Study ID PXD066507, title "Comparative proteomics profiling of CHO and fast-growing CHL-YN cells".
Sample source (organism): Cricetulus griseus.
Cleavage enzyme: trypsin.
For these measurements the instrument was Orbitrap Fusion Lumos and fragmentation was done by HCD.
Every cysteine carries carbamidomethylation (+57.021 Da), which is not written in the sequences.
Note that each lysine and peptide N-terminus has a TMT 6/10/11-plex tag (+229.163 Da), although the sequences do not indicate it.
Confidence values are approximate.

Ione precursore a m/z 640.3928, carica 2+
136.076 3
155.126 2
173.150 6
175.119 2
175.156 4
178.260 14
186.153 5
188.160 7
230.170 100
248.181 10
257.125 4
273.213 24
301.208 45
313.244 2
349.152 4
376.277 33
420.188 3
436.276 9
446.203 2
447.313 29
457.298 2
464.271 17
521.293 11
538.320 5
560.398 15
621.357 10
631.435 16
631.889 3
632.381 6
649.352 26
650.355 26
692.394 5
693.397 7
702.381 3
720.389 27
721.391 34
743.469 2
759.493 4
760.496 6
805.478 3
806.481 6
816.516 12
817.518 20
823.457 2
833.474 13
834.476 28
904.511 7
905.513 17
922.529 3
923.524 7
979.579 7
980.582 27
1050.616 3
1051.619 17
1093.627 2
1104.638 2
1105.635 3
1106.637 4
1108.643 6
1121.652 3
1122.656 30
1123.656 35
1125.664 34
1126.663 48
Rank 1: AYGQALAK - 99%
Theoretical neutral mass: 1278.7702 Da
Mass error: +0.7 ppm
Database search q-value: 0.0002
Source protein: Transketolase (Tkt, G3GUU5)
Taxon: Cricetulus griseus
Precursor neutral mass: 1278.771 Da
Order not fixed by the main ion series: none
Ion assignments: 136.08: immonium Y; 230.17: intact tag; 257.13: internal GQA; 273.21: a1; 301.21: b1; 349.15: internal YGQ; 376.28: y1; 420.19: internal YGQA; 436.28: a2; 447.31: y2; 464.27: b2; 521.29: b3; 560.40: y3; 621.36: a4; 631.44: y4; 649.35: b4; 692.39: a5; 702.38: b5-H2O; 720.39: b5; 759.49: y5; 805.48: a6; 816.52: y6; 833.47: b6; 904.51: b7; 979.58: y7